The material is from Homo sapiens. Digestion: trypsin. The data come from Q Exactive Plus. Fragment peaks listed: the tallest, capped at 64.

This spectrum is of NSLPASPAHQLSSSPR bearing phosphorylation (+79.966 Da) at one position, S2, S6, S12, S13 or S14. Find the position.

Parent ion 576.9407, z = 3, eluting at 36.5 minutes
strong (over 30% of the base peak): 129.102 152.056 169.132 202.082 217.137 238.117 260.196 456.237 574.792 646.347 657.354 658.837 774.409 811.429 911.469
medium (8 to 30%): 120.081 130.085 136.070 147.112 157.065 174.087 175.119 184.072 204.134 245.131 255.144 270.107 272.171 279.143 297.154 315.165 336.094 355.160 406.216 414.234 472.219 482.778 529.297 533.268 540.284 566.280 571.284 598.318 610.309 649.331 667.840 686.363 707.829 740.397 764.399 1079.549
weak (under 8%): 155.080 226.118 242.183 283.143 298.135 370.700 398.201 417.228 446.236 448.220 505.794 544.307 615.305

S6 is the site: NSLPAS[Phospho]PAHQLSSSPR. ion(s): b2 at 202.082 and y13^2 at 707.829 | fits: S6 | does not fit: S2. When tested against y8^2 at 456.237, y6 at 646.347 and y7 at 774.409, the placement at S6 holds and the placement at S12 does not. y8^2 at 456.237, y6 at 646.347 and y7 at 774.409 can be matched with the modification on S6, but not with it on S13.

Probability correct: 0.99
Assigned peaks: 174.087 -> a2, 175.119 -> y1, 184.072 -> b2-H2O, 202.082 -> b2, 255.144 -> y2-NH3, 272.171 -> y2, 297.154 -> b3-H2O, 298.135 -> b3-NH3, 315.165 -> b3, 336.094 -> internal PAS[Phospho], 446.236 -> y4, 456.237 -> y8^2, 472.219 -> y13^3, 533.268 -> y5, 540.284 -> y10^2, 574.792 -> y11-H3PO4^2, 610.309 -> y12-H3PO4^2, 646.347 -> y6, 649.331 -> b7-H3PO4, 658.837 -> y13-H3PO4^2, 707.829 -> y13^2, 774.409 -> y7, 911.469 -> y8, 1079.549 -> y10